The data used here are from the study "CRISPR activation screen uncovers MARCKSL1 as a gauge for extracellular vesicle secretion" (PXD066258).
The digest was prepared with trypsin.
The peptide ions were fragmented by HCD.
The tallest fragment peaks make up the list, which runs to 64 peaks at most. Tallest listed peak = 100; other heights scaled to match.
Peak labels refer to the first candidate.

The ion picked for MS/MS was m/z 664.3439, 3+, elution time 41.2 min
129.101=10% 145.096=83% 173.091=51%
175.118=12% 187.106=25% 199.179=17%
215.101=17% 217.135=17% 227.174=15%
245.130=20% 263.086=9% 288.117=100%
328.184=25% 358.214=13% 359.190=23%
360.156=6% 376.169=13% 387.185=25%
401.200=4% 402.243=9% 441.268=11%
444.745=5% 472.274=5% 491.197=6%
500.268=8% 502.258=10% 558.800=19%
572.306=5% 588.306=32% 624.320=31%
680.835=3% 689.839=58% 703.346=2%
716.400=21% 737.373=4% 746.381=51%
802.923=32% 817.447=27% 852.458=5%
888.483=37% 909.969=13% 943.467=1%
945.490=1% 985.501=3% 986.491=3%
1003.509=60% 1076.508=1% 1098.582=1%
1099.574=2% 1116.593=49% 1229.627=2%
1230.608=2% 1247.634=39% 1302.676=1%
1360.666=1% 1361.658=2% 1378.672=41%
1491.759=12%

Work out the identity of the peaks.
145.10 -> a2 | 173.09 -> b2 | 175.12 -> y1 | 187.11 -> internal-DV-CO | 199.18 -> internal-II-CO | 215.10 -> internal-DV | 217.14 -> internal-IM-CO | 227.17 -> internal-II | 245.13 -> internal-IM | 263.09 -> internal-MM | 288.12 -> b3 | 328.18 -> internal-DVI | 358.21 -> internal-IIM | 359.19 -> a4 | 360.16 -> internal-MLD | 376.17 -> internal-IMM | 387.19 -> b4 | 401.20 -> internal-LDAT | 402.24 -> y3 | 441.27 -> internal-DVII | 444.75 -> y8++ | 472.27 -> a5 | 491.20 -> internal-MMLD | 500.27 -> b5 | 502.26 -> y9++ | 558.80 -> y10++ | 588.31 -> y5 | 624.32 -> y11++ | 680.84 -> y12-H2O++ | 689.84 -> y12++ | 716.40 -> y6 | 737.37 -> y13-H2O++ | 746.38 -> y13++ | 802.92 -> y14++ | 817.45 -> y7 | 852.46 -> y15++ | 888.48 -> y8 | 909.97 -> y16++ | 945.49 -> y17++ | 985.50 -> y9-H2O | 986.49 -> y9-NH3 | 1003.51 -> y9 | 1098.58 -> y10-H2O | 1099.57 -> y10-NH3 | 1116.59 -> y10 | 1229.63 -> y11-H2O | 1230.61 -> y11-NH3 | 1247.63 -> y11 | 1360.67 -> y12-H2O | 1361.66 -> y12-H2O iso1 | 1378.67 -> y12 | 1491.76 -> y13

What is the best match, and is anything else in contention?
TADVIIMMLDATKGEVQR
Confidence: 99%

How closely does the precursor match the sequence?
Using the theoretical m/z of 664.3482, one obtains an error of -6.5 ppm.

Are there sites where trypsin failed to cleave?
Uncut after K13; total 1.